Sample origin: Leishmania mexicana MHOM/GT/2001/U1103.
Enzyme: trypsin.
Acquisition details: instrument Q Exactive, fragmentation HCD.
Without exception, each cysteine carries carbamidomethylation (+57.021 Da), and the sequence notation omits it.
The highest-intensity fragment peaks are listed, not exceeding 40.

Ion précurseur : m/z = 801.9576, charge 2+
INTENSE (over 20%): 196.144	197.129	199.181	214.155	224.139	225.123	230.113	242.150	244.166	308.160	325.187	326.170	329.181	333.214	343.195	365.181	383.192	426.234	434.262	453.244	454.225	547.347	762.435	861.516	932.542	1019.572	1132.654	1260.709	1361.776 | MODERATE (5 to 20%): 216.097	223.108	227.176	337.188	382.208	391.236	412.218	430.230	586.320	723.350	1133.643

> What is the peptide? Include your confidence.
QLTGALSAVSQLTSVK
Reliability: 99%

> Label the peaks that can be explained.
a2: 214.16
internal SQ: 216.10
b2-H2O: 224.14
b2-NH3: 225.12
internal TGA: 230.11
b2: 242.15
b3-H2O: 325.19
b3-NH3: 326.17
internal SQL: 329.18
y3: 333.21
b3: 343.20
b4-H2O: 382.21
b4-NH3: 383.19
internal SQLT: 430.23
y4: 434.26
b5-H2O: 453.24
b5-NH3: 454.23
y5: 547.35
y7: 762.44
y8: 861.52
y9: 932.54
y10: 1019.57
y11: 1132.65
y13: 1260.71
y14: 1361.78

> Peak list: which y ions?
y3, y4, y5, y7, y8, y9, y10, y11, y13 and y14.